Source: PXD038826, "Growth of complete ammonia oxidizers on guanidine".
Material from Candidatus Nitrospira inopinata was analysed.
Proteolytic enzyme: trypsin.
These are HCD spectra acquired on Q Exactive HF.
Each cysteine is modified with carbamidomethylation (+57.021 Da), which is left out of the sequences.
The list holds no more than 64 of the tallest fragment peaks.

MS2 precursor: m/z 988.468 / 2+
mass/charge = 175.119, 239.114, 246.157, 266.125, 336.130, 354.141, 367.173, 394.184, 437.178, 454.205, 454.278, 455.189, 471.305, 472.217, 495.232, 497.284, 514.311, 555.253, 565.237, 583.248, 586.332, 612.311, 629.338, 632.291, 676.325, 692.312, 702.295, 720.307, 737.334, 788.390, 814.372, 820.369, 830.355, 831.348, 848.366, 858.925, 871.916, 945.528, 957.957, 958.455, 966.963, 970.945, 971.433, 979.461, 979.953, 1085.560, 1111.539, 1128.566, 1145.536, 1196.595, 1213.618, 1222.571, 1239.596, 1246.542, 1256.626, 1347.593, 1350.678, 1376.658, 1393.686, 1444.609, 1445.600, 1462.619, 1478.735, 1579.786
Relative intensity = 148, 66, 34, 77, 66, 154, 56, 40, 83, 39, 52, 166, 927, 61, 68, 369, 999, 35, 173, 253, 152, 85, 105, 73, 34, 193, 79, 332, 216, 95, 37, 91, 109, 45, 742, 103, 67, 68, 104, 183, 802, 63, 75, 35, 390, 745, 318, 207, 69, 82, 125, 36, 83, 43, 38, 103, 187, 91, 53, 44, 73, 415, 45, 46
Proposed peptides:
1. SEHTQHQPTVSDDPK(carb)AR | leaning, 80%
Observed mass: 1974.921 Da
Peaks accounted for: y1 175.12; HT internal 239.11; y2 246.16; QH internal 266.13; b3-18 336.13; b3 354.14; HTQ internal 367.17; QHQ internal 394.18; b4-18 437.18; b4 455.19; TQHQ internal 495.23; y4-17 497.28; y4 514.31; a5 555.25; b5-18 565.24; b5 583.25; y5-17 612.31; y5 629.34; a6 692.31; b6-18 702.30; b6 720.31; y7-17 814.37; a7 820.37; b7-18 830.36; b7 848.37; y15-17^2 871.92; p-18^2 979.46; p-17^2 979.95; y10-17 1111.54; y10 1128.57; b10 1145.54; y11-17 1239.60; y11 1256.63; b12 1347.59; y12-17 1376.66; y12 1393.69; b13-18 1444.61; b13-17 1445.60; b13 1462.62